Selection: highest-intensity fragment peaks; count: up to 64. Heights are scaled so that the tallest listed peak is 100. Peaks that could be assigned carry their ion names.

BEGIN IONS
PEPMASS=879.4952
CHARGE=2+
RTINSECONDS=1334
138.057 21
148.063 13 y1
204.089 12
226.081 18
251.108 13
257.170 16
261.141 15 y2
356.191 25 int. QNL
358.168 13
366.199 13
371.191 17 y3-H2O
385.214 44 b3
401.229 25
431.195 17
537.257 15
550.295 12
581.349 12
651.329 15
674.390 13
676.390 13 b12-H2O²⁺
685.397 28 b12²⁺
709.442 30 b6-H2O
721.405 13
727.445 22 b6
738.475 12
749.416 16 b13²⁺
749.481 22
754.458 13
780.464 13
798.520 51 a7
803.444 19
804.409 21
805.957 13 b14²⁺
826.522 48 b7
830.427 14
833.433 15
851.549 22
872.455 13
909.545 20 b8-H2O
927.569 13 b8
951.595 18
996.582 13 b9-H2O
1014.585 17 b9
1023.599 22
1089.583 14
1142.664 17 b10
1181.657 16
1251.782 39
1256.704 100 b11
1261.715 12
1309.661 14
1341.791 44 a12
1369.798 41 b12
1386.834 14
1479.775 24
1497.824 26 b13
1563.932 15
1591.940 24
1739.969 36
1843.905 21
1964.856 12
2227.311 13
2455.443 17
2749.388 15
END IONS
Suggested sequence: RLDKLTVTSQNLQLE (very high)
Chemical formula: C75H132N22O26; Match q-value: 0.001; Source protein: HLA class II histocompatibility antigen gamma chain (CD74, P04233); Protein positions: 77-91; Species: Homo sapiens; Precursor neutral mass: 1756.976 Da; Order not fixed by the main ion series: R1-D3, K4-T6

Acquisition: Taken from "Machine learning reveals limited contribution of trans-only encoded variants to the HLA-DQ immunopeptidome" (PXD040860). The sample was obtained from Homo sapiens. Protease: none. Source instrument: TripleTOF 5600.